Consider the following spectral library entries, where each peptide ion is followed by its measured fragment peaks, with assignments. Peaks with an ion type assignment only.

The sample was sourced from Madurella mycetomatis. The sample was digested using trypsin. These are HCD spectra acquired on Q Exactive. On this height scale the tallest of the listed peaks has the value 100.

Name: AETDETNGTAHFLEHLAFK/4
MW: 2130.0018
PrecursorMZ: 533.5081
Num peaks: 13
147.1127 38 y1
173.0923 100 a2
201.0872 52 b2
276.1695 10 y2-H2O
294.1815 41 y2
365.2170 35 y3
478.2991 11 y4
527.2613 20 HFLE internal
615.3598 23 y5
744.4001 17 y6
857.4846 16 y7
1004.5605 25 y8
1141.6179 15 y9
Assignment confidence: confident, 99%